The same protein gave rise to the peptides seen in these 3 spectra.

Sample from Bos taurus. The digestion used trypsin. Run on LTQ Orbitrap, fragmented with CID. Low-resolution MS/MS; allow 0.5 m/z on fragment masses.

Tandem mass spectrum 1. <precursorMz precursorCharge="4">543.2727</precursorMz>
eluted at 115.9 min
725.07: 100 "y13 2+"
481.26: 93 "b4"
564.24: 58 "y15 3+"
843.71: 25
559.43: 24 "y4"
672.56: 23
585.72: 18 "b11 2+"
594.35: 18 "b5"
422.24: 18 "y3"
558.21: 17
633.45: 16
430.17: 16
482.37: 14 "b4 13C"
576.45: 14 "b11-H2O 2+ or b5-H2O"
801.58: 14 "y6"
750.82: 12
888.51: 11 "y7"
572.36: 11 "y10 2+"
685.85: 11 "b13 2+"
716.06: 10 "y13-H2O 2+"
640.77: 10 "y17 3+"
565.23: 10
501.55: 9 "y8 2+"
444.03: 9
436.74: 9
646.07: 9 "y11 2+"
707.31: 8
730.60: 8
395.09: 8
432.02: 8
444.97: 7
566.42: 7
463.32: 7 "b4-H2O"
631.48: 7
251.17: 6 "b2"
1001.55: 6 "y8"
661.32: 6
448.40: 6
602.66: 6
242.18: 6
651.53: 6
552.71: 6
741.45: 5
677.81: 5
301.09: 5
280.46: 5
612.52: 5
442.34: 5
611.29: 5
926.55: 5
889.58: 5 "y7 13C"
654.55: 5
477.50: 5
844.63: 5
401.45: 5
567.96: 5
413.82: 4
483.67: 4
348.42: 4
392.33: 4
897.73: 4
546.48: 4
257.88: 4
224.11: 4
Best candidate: HLDDLKGTFAALSELHC[Carbamidomethyl]DK
ID confidence: high, 99%

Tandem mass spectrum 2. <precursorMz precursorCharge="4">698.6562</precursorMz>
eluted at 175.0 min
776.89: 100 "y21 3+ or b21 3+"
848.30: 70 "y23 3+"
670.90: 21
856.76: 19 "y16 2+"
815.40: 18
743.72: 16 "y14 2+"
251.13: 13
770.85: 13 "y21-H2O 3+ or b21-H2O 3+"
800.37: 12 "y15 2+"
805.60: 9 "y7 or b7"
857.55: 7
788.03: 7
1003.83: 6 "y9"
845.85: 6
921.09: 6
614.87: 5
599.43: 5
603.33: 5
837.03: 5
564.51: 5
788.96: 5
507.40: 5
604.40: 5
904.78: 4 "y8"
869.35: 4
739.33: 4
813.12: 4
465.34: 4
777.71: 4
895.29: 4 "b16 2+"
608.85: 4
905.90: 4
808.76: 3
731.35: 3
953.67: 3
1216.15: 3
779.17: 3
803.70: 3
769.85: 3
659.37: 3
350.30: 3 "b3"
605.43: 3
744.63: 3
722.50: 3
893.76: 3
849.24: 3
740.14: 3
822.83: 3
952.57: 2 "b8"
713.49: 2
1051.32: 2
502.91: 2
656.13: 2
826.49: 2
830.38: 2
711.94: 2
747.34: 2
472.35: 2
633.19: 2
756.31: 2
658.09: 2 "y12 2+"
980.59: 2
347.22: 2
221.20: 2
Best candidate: LHVDPENFKLLGNVLVVVLARNFGK
ID confidence: high, 99%

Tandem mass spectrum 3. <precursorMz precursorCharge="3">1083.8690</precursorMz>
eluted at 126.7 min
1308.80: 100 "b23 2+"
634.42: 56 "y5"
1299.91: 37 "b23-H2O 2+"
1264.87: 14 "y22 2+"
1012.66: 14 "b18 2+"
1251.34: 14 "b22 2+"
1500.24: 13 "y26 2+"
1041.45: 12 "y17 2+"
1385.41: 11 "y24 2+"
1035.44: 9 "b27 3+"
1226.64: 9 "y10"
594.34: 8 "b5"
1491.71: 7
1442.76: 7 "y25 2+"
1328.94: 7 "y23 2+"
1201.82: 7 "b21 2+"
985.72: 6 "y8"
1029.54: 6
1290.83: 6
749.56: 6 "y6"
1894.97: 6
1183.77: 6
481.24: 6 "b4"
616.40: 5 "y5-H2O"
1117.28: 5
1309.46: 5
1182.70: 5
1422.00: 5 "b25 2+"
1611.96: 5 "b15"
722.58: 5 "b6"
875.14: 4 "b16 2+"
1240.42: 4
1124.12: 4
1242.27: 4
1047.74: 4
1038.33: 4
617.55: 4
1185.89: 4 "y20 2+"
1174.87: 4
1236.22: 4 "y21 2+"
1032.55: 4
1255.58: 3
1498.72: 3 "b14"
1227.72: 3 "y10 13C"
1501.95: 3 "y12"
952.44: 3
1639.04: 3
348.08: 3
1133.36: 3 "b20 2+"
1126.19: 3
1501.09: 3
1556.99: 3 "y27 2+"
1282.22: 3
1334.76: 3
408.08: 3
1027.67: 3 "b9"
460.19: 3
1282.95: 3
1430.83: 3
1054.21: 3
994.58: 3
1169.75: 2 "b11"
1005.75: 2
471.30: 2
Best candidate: HLDDLKGTFAALSELHC[Carbamidomethyl]DKLHVDPENFK
ID confidence: high, 99%

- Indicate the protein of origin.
  Hemoglobin subunit beta (HBB, P02070).

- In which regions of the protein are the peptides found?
  HLDDLKGTFAALSELHCDK (76-94), HLDDLKGTFAALSELHCDKLHVDPENFK (76-103), LHVDPENFKLLGNVLVVVLARNFGK (95-119).

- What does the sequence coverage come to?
  They cover 44 of 145 residues (30%).